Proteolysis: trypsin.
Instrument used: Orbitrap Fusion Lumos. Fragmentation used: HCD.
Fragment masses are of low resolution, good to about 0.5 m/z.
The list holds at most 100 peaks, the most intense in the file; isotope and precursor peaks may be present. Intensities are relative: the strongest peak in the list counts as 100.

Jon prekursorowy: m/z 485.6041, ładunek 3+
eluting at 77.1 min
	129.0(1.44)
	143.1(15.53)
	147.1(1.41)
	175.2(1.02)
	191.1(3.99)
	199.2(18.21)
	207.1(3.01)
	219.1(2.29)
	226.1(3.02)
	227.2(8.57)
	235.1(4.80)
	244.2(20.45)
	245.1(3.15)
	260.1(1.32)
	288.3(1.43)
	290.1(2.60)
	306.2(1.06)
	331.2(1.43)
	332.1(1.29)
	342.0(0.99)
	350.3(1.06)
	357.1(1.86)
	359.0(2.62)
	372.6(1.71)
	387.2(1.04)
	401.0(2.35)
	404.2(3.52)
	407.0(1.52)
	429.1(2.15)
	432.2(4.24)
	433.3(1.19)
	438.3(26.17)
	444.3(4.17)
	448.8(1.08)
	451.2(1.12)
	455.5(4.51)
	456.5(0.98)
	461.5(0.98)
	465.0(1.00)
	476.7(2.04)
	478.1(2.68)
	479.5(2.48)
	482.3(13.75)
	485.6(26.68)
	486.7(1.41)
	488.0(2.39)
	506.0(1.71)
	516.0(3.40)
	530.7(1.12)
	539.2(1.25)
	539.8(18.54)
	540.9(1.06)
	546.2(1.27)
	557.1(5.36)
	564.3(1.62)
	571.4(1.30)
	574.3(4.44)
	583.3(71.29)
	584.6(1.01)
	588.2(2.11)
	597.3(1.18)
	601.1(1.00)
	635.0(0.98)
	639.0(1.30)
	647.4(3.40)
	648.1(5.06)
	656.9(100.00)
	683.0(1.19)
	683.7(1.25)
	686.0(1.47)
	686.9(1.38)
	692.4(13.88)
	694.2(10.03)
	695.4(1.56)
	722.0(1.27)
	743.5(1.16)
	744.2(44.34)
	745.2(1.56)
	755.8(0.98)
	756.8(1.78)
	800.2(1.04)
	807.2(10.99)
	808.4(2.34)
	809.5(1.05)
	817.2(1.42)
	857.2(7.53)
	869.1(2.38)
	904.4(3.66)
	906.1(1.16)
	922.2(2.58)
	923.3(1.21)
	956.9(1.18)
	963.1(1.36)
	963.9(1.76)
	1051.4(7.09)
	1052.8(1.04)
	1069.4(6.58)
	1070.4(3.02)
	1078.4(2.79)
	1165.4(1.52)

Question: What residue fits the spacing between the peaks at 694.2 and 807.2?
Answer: A difference of 113.0 is observed; it matches leucine or isoleucine (L/I), residue mass 113.1.

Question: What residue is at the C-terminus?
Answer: Lysine, K.

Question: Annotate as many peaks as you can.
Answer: y12^2 = 656.9, y11^2 = 583.3, y12^3 = 438.3, y2 = 244.2, y10^2 = 539.8, b2 = 143.1, y13^2 = 692.4, y9^2 = 482.3, y7 = 807.2, y6 = 694.2, y5 = 557.1, b7 = 648.1, y11-H2O^2 = 574.3, y4 = 444.3, y7^2 = 404.2, y10 = 1078.4, b4-H2O = 359.0, b3 = 290.1, parent-H2O^3 = 479.5, y7 13C = 808.4, y6 13C = 695.4

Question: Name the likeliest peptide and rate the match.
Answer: AAFSDGVLHLSIPK
How sure: 0.99